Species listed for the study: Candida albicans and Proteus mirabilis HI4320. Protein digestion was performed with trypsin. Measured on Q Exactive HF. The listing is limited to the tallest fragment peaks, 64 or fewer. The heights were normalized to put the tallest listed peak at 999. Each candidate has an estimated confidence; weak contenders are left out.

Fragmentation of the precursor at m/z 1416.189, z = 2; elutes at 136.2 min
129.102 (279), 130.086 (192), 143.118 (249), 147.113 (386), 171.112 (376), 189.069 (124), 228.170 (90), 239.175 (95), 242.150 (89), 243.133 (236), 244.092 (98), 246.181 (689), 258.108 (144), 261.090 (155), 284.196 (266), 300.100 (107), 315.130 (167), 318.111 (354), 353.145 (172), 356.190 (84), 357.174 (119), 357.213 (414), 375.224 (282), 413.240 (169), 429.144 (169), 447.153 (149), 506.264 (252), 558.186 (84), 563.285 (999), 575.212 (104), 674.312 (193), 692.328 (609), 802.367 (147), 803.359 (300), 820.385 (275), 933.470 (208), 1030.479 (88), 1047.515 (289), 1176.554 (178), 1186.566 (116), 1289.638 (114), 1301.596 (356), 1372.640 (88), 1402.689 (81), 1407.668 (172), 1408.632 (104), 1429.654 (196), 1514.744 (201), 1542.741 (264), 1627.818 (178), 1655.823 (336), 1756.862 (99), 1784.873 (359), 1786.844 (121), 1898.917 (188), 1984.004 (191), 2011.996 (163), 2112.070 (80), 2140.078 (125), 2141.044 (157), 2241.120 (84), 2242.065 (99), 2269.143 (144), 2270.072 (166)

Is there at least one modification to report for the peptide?
No reportable modification.

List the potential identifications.
#1 AVIESENSAERDQLLENLQEGMEVK (prob. 99%)

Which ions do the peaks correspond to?
129.102 is y(1)-H2O | 130.086 is y(1)-NH3 | 143.118 is a(2) | 147.113 is y(1) | 171.112 is b(2) | 189.069 is int. GM | 228.170 is y(2)-H2O | 242.150 is int. QL | 243.133 is int. IE | 244.092 is int. EN | 246.181 is y(2) | 258.108 is int. QE | 261.090 is int. ME | 284.196 is b(3) | 300.100 is int. EGM-H2O | 315.130 is int. QEG | 318.111 is int. EGM | 356.190 is int. NLQ | 357.174 is int. DQL | 357.213 is y(3)-H2O | 375.224 is y(3) | 413.240 is b(4) | 447.153 is int. EGME | 506.264 is y(4) | 563.285 is y(5) | 674.312 is y(6)-H2O | 692.328 is y(6) | 803.359 is y(7)-NH3 | 820.385 is y(7) | 933.470 is y(8) | 1047.515 is y(9) | 1176.554 is y(10) | 1186.566 is b(11) | 1289.638 is y(11) | 1301.596 is b(12) | 1407.668 is precursor-NH3²⁺ | 1429.654 is b(13) | 1514.744 is a(14) | 1542.741 is b(14) | 1627.818 is a(15) | 1655.823 is b(15) | 1756.862 is a(16) | 1784.873 is b(16) | 1898.917 is b(17) | 1984.004 is a(18) | 2011.996 is b(18)

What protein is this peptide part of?
30S ribosomal protein S1 (rpsA, B4ET27, Proteus mirabilis), residues 172 to 196.